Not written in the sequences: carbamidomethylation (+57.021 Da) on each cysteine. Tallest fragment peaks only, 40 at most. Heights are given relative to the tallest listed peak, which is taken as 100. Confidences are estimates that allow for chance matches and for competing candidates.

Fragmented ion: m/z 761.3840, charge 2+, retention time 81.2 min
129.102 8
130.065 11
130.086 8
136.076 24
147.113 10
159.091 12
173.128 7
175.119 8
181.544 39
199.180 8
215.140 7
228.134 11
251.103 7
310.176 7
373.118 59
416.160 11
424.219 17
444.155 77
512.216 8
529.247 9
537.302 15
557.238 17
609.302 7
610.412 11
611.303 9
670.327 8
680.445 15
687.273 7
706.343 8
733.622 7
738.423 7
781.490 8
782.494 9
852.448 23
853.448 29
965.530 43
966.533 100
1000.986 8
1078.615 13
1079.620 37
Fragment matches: 147.113 is y1 +K; 310.176 is y2 +Y; 424.219 is y3 +N; 537.302 is y4 +I; 852.448 is y7 +DTV; 965.530 is y8 +I; 1078.615 is y9 +I; 373.118 is b3 +(-17.03)-QM(+15.99)N; 444.155 is b4 +A; 557.238 is b5 +I; 670.327 is b6 +I; 129.102 is y1-18; 130.086 is y1-17; 416.160 is a4; 529.247 is a5; 228.134 is int(IN); 136.076 is imm Y
Assignment: (-17.03)-QM(+15.99)NAIIDTVINYK
Estimated confidence: 0.99
Formula: C67H108N16O22S | Bonds covered: 8 of 12 | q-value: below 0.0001 | Protein match: SWI/SNF-related matrix-associated actin-dependent regulator of chromatin subfamily A member 2 (SMARCA2, P51531) | Location: 1386-1398 | Protein's organism: Homo sapiens

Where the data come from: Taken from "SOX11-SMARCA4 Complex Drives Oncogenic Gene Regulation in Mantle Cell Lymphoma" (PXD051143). Species of origin: Homo sapiens. Sample details: strain: JVM2; material: nuclear protein extract; genotype: BioID2-SOX11 fusion; treatment: doxycycline 0.1 ug/mL and biotin 50 uM; time: 24 h; extract: streptavidin pull-down of biotinylated proteins. Cleaved with trypsin. Setup: Orbitrap Fusion Lumos, HCD.